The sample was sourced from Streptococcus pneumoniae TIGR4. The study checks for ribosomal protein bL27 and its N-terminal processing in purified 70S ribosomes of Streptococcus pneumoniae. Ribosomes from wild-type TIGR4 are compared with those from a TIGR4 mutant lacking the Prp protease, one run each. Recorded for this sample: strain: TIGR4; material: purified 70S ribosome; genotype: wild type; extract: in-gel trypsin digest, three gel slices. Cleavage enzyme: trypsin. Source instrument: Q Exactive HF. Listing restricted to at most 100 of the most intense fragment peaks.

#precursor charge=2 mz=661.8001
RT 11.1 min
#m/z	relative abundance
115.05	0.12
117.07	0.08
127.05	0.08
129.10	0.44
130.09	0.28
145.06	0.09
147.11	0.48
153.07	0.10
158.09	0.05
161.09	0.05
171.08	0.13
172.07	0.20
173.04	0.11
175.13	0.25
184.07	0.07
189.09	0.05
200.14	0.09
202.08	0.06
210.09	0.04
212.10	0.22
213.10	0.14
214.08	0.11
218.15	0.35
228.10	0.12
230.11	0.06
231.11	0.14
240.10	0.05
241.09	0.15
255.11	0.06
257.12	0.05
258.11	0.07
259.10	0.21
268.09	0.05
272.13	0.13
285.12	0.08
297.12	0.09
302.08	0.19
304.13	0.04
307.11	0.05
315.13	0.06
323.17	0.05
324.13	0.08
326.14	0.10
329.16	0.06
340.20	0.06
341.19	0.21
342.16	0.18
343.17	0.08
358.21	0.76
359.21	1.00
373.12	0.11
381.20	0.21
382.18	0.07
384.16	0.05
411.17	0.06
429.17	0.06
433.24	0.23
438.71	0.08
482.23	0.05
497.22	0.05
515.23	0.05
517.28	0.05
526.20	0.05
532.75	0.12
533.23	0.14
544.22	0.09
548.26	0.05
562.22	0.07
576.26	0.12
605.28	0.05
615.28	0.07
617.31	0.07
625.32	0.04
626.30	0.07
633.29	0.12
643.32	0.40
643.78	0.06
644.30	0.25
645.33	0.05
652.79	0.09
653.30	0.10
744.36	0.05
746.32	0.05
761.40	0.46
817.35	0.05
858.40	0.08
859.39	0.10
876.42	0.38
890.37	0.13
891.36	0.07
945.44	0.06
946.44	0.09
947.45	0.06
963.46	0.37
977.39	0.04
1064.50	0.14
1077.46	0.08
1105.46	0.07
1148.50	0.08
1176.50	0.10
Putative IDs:
1. GGGSTSN[+0.9840]GRDSQAK - 0.99
Mass error: -0.1 ppm
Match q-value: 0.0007
From protein: Large ribosomal subunit protein bL27 (rpmA, P66135)
Order not fixed by the main ion series: G8-D10
Peak identities:
  115.05 b2
  129.10 y1-H2O
  147.11 y1
  172.07 b3
  184.07 int. GGS-H2O
  200.14 y2-H2O
  202.08 int. GGS
  218.15 y2
  231.11 a4
  241.09 b4-H2O
  259.10 b4
  381.20 y7++
  429.17 b6-H2O
  433.24 y4
  438.71 y8++
  482.23 y9++
  532.75 y10++
  544.22 b12-H2O++
  562.22 b7
  576.26 y11++
  633.29 y13++
  652.79 prec-H2O++
  653.30 prec-NH3++
  744.36 y7-NH3
  761.40 y7
  858.40 y8-H2O
  859.39 y8-NH3
  876.42 y8
  890.37 b10
  945.44 y9-H2O
  946.44 y9-NH3
  963.46 y9
  977.39 b11
  1064.50 y10
  1077.46 a12
  1105.46 b12
  1148.50 a13
  1176.50 b13